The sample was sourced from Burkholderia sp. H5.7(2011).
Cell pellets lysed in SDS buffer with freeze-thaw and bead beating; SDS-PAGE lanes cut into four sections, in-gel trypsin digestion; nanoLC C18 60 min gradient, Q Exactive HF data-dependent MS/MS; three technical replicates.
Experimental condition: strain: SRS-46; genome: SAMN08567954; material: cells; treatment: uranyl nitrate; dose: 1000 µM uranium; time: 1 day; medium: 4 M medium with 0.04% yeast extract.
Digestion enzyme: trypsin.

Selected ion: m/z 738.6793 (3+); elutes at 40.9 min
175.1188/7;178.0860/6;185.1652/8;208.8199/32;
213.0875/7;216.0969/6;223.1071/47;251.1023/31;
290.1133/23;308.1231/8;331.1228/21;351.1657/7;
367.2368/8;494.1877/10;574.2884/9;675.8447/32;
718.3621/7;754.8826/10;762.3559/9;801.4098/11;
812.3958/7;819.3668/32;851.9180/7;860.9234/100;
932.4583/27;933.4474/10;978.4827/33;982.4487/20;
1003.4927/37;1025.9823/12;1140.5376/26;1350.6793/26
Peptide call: YSGADPDSAPLHALGSGQWER 0.99
Theoretical neutral mass: 2213.0138 Da; Mass error: +1.0 ppm; Cleavages seen: 12 of 20; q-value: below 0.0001; Neutral mass: 2213.016 Da; Residues whose order the peaks leave open: A4-D5, S8-A9, P10-H12, S16-E20
Matched peaks: 860.9234 -> y16++, 223.1071 -> a2, 1003.4927 -> y9, 819.3668 -> y7, 675.8447 -> y12++, 251.1023 -> b2, 932.4583 -> y8, 1350.6793 -> y12, 290.1133 -> b3-H2O, 331.1228 -> int(SGAD), 1025.9823 -> y20++, 754.8826 -> y14++, 494.1877 -> b5, 762.3559 -> y6, 308.1231 -> b3, 175.1188 -> y1, 812.3958 -> y15++, 213.0875 -> int(DP), 851.9180 -> y16-H2O++, 216.0969 -> int(SGA)